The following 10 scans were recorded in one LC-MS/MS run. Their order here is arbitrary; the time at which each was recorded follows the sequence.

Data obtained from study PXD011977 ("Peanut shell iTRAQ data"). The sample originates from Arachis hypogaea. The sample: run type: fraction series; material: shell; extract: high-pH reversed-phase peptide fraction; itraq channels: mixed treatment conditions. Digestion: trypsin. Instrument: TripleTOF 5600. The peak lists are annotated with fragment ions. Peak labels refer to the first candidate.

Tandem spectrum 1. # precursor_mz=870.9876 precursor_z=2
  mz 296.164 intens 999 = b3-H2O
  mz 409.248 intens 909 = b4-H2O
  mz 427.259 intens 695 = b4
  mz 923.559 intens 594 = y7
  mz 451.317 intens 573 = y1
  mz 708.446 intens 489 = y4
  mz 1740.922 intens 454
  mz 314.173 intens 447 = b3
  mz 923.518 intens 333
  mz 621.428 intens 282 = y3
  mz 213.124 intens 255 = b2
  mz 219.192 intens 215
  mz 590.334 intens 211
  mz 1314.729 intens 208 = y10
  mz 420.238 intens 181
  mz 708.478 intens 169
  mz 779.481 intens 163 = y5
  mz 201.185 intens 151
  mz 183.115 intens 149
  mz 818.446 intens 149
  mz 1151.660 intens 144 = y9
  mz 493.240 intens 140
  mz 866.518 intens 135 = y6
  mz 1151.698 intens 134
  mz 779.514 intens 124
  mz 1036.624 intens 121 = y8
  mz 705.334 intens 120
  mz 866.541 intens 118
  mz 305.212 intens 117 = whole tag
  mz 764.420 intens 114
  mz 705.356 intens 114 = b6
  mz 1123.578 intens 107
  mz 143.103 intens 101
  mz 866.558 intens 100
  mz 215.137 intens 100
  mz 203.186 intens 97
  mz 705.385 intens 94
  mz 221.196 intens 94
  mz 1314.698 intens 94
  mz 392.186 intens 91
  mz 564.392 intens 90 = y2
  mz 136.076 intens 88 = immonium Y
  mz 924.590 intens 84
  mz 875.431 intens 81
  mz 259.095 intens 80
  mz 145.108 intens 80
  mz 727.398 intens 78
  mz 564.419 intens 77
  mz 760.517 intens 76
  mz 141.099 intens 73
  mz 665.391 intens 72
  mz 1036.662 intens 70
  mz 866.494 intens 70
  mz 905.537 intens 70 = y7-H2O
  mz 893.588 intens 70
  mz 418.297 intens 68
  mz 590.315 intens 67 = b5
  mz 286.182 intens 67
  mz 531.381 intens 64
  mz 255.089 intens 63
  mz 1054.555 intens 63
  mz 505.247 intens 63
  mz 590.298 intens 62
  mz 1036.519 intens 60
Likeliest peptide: [Acetyl]-AVTLYDLGSASGLK[iTRAQ8plex] [99%]
Recorded at 45.4 min

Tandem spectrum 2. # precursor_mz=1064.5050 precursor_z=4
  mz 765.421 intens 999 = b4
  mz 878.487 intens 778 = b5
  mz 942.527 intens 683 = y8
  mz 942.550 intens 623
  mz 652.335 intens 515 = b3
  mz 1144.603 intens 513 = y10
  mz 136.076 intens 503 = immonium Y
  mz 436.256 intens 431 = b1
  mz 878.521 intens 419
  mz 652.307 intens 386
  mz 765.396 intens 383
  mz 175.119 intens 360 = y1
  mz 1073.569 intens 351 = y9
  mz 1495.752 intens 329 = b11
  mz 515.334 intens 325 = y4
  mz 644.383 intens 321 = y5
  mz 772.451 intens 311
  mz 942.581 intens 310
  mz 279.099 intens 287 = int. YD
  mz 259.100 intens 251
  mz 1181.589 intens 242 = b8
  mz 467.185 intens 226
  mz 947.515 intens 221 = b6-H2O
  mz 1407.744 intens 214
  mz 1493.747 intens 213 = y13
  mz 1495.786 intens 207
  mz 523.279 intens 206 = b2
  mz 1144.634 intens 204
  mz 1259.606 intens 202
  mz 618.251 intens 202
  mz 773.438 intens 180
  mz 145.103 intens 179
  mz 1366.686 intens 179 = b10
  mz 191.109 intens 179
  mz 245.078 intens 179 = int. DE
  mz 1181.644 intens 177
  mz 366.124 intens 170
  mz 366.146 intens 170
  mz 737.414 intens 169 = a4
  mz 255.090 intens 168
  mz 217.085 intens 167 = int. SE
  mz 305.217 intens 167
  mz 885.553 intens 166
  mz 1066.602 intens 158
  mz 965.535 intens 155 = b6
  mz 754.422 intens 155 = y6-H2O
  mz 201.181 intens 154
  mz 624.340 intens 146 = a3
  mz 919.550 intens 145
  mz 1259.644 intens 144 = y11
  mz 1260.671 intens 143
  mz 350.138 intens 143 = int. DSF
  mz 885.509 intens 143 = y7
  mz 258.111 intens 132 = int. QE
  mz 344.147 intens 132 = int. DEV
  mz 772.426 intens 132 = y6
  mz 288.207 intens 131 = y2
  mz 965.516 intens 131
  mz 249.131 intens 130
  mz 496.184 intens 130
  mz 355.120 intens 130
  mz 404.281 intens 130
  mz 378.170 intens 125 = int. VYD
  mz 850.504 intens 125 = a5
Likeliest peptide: [iTRAQ8plex]-MSELLSTDGQEFFTSYDEVYDSFDAMGLQENLLR [99%]
Recorded at 63.2 min

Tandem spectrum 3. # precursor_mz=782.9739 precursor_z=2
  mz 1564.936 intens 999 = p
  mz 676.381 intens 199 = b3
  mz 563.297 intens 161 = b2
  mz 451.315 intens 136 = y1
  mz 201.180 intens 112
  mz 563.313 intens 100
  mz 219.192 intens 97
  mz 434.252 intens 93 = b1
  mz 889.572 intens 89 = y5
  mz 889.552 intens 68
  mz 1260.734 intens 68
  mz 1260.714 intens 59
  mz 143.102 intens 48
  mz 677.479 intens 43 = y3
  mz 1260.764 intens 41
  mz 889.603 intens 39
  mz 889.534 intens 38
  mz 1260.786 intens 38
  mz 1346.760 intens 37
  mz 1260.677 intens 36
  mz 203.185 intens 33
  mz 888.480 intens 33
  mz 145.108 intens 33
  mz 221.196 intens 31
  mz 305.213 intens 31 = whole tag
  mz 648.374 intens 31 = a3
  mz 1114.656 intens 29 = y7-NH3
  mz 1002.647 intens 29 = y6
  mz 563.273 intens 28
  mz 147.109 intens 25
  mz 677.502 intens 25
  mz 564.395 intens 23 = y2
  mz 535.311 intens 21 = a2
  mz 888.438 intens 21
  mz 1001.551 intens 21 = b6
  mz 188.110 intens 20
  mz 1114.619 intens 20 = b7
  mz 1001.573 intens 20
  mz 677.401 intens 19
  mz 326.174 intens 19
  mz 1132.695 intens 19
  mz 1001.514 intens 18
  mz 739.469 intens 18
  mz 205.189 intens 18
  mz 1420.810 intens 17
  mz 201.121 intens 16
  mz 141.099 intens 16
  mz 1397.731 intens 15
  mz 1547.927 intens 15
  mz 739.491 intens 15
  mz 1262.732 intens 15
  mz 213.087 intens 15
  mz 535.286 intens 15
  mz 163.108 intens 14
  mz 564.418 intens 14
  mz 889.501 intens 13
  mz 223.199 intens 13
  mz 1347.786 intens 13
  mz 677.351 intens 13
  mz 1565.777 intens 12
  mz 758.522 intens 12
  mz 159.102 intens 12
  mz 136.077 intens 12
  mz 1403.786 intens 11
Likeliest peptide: [iTRAQ8plex]-EEIPDLLK[iTRAQ8plex] [99%]
Recorded at 26.8 min

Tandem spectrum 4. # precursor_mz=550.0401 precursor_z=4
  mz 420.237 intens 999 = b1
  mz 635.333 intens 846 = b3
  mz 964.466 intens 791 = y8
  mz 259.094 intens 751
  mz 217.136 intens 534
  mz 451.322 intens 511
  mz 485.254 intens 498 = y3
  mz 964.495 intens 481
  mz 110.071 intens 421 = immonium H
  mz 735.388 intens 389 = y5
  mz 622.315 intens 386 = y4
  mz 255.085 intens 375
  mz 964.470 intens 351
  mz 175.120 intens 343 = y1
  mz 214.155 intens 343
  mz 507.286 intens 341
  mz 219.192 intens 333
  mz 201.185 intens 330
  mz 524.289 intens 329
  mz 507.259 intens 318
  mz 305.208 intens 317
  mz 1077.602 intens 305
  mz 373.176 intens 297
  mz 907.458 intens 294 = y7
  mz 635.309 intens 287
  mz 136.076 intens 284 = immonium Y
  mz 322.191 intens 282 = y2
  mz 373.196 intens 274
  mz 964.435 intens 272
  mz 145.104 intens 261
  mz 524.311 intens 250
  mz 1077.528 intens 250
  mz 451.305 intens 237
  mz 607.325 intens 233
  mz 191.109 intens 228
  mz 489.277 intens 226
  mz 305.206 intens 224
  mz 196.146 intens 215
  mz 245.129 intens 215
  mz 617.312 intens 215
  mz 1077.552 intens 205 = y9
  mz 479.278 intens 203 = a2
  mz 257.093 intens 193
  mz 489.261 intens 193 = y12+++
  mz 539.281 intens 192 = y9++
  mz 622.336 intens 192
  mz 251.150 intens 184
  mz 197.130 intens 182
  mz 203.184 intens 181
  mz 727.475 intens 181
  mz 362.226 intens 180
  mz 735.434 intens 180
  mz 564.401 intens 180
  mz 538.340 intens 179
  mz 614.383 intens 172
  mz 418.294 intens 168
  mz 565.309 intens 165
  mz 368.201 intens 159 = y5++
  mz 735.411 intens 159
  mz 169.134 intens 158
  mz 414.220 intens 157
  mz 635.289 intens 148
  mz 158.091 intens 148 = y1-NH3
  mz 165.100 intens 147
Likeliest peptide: [iTRAQ8plex]-DSQPFQIIGGDLHYFR [99%]
Recorded at 40.2 min

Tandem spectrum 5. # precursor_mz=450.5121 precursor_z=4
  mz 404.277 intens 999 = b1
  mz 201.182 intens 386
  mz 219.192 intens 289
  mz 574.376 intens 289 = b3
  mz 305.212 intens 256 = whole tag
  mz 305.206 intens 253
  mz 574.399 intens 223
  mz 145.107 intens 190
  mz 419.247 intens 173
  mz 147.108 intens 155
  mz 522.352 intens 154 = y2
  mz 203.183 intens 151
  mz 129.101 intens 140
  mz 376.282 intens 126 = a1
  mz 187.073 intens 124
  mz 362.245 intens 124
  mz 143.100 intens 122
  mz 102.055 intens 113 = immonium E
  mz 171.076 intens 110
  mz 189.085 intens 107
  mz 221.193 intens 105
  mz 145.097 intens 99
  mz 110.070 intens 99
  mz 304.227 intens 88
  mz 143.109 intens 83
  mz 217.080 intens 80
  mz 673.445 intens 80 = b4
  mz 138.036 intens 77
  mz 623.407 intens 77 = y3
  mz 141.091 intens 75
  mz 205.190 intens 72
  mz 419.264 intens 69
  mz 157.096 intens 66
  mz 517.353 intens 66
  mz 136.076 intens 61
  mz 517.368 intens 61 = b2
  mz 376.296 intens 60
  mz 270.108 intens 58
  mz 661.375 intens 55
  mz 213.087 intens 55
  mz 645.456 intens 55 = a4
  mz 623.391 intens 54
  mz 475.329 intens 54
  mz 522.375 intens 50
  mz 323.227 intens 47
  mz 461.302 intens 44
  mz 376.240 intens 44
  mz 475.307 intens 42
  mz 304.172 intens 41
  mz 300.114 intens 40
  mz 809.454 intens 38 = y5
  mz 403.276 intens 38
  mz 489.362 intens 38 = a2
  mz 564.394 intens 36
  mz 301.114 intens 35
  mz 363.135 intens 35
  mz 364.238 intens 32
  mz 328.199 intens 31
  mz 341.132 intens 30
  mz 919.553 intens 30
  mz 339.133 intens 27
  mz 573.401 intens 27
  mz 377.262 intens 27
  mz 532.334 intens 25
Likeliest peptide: [iTRAQ8plex]-VIGVTSEGETAK[iTRAQ8plex] [99%]
Recorded at 12.5 min

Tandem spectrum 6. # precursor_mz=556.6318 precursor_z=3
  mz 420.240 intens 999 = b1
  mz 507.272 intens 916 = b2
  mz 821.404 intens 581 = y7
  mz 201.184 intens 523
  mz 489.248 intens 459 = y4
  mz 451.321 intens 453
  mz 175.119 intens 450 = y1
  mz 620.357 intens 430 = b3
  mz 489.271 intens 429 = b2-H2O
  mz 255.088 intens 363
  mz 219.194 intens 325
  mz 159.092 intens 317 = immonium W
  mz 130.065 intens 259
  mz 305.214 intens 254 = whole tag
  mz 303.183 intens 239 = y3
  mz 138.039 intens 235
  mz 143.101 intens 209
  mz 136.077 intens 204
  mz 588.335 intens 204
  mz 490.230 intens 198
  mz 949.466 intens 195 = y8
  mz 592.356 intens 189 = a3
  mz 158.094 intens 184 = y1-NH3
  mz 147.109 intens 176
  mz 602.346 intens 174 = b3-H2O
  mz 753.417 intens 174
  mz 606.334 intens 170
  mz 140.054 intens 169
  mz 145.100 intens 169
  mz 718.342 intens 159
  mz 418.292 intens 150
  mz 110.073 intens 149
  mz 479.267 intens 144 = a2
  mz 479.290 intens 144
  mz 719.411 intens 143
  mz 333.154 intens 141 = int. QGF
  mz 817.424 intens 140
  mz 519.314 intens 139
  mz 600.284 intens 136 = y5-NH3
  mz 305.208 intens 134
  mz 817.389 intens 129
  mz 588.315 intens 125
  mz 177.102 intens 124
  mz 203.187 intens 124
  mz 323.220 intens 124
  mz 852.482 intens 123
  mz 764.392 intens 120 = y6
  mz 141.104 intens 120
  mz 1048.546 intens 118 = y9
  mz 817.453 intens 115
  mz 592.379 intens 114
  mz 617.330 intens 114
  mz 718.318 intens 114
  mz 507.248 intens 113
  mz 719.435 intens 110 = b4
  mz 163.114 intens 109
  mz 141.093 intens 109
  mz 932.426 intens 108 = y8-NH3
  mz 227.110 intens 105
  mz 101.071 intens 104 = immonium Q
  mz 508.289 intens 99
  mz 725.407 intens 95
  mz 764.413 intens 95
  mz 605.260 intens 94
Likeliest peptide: [iTRAQ8plex]-DSIVQGFQWGAR [99%]
Recorded at 30.3 min

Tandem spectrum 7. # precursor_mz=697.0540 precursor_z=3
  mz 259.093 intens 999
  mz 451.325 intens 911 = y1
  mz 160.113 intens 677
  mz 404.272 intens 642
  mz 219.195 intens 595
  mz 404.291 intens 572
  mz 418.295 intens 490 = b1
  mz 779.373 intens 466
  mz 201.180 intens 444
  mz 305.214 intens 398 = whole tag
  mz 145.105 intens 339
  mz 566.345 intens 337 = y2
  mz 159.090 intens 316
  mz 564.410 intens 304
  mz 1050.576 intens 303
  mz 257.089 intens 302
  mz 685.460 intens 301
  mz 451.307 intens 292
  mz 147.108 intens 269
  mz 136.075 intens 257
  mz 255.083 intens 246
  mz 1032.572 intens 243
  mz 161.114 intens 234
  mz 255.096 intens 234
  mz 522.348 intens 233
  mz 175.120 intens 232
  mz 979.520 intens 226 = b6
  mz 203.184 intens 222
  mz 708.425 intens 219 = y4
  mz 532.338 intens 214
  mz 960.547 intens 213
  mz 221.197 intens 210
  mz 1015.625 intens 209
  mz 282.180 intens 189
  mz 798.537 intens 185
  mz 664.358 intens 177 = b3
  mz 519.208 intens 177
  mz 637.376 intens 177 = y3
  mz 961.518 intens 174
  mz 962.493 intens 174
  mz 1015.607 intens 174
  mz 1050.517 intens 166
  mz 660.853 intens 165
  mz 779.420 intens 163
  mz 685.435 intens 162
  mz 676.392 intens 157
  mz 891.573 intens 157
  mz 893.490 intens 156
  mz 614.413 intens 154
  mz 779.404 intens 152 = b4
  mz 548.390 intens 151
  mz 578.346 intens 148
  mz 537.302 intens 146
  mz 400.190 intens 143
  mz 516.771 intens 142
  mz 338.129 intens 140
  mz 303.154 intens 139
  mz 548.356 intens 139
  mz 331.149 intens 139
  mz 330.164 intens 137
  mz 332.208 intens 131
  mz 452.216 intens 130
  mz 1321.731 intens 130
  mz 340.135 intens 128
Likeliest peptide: [iTRAQ8plex]-IMDDISAIFAAADK[iTRAQ8plex] [99%]
Recorded at 59.0 min

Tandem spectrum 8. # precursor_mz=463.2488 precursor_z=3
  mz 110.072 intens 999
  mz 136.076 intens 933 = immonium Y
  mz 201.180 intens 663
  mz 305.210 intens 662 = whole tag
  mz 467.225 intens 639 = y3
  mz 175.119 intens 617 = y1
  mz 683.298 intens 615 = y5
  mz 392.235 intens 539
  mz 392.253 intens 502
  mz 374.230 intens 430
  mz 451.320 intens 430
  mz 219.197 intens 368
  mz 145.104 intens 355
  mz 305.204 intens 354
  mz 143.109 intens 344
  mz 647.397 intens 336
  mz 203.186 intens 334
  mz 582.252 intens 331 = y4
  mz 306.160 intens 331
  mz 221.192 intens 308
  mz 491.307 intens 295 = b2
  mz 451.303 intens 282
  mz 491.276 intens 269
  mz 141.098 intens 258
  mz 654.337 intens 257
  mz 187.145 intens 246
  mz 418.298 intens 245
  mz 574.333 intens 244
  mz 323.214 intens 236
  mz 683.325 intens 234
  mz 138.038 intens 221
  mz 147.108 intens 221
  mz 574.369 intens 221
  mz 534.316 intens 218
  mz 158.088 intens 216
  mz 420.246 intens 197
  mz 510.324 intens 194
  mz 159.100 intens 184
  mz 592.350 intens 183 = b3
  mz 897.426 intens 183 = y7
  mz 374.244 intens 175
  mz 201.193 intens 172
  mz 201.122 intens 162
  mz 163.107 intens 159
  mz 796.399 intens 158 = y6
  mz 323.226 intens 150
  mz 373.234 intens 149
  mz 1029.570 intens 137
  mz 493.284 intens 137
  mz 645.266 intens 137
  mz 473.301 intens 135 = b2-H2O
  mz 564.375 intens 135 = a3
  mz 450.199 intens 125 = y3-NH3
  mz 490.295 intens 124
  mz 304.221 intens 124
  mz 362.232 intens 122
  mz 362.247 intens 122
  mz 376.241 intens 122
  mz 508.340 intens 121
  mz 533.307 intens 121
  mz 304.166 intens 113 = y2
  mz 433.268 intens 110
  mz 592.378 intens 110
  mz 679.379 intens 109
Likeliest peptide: [iTRAQ8plex]-SVTLTDYER [99%]
Recorded at 13.4 min

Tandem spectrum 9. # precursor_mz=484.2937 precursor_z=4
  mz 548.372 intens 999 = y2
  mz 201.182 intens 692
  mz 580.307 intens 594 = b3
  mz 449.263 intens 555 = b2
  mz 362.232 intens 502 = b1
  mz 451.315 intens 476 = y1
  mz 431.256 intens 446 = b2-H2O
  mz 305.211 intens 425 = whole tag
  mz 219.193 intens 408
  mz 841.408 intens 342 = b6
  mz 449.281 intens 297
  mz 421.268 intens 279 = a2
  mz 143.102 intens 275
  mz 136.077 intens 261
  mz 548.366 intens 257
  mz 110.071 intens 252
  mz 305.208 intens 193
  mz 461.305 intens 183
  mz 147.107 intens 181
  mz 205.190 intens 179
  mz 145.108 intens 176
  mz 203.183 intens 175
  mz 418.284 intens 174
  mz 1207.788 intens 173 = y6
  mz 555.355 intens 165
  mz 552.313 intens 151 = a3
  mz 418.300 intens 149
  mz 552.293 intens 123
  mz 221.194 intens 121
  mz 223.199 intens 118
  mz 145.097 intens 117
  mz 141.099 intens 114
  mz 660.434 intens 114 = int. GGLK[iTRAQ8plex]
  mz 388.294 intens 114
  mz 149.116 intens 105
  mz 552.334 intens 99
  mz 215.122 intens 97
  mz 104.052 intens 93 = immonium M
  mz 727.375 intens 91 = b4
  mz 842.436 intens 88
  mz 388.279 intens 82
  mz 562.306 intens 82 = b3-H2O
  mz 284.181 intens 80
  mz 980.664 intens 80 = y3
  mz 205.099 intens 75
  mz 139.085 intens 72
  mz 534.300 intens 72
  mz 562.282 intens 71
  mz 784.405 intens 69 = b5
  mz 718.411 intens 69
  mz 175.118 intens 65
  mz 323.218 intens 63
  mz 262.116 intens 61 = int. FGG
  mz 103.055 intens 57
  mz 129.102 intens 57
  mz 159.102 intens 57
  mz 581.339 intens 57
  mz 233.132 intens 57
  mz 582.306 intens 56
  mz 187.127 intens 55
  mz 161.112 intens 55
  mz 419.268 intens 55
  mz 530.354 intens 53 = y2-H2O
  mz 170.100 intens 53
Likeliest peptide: [iTRAQ8plex]-GSMFGGLK[iTRAQ8plex]PK[iTRAQ8plex] [99%]
Recorded at 15.8 min

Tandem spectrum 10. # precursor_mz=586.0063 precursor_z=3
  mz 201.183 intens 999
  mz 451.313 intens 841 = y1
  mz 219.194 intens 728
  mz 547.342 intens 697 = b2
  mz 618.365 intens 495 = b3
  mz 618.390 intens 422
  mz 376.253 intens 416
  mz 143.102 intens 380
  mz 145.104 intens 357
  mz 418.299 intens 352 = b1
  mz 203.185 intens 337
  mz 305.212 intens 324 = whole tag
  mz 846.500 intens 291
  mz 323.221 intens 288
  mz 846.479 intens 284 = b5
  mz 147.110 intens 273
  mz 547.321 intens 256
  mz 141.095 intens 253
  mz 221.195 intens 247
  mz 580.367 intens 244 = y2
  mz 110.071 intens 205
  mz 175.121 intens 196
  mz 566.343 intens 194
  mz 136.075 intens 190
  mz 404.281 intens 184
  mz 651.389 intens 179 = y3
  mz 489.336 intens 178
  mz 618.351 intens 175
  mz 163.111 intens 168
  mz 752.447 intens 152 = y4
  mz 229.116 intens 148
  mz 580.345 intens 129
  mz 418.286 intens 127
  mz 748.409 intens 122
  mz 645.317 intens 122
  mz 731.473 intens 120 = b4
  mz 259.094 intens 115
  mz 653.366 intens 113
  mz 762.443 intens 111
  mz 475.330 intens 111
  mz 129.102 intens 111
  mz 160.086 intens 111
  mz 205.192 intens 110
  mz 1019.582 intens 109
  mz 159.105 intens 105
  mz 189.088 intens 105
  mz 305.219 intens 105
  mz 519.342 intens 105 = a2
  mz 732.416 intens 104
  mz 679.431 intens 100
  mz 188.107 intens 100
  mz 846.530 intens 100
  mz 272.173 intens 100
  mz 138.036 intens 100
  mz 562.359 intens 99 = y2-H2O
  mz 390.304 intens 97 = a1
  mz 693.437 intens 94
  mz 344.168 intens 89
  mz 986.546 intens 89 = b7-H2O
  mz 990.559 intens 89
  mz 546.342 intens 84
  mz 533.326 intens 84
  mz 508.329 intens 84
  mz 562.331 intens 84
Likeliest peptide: [iTRAQ8plex]-LEALDASTAEK[iTRAQ8plex] [99%]
Recorded at 21.1 min